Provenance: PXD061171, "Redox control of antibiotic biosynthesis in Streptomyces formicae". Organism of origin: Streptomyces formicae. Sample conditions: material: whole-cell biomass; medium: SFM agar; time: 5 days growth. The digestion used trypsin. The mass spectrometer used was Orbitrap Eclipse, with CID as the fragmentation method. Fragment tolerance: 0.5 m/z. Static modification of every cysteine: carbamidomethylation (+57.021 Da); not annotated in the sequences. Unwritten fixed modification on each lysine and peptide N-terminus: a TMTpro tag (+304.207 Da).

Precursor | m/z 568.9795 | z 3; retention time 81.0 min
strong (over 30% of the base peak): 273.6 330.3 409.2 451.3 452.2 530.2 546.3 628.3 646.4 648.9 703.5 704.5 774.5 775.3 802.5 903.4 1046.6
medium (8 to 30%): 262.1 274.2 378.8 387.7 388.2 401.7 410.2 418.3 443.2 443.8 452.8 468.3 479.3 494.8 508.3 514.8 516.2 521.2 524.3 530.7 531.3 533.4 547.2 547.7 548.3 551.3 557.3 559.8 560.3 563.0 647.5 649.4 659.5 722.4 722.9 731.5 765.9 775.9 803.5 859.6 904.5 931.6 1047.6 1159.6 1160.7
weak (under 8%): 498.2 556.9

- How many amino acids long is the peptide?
  Peptide length = 12 residues.

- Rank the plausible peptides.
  {"ILDGVEDIHFSR": 0.99}

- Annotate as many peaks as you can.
  * 262.1 = y2
* 409.2 = y3
* 546.3 = y4
* 273.6 = y4++
* 659.5 = y5
* 330.3 = y5++
* 774.5 = y6
* 387.7 = y6++
* 903.4 = y7
* 452.2 = y7++
* 530.2 = y9++
* 418.3 = b1
* 646.4 = b3
* 703.5 = b4
* 802.5 = b5
* 931.6 = b6
* 1046.6 = b7
* 1159.6 = b8
* 648.9 = b9++
* 722.4 = b10++
* 765.9 = b11++
* 514.8 = b7-H2O++
* 563.0 = p-H2O+++
* 410.2 = y3 M+1
* 547.2 = y4 M+1
* 647.5 = b3 M+1
* 704.5 = b4 M+1
* 775.3 = y6 M+1
* 803.5 = b5 M+1
* 904.5 = y7 M+1
* 1047.6 = b7 M+1
* 1160.7 = b8 M+1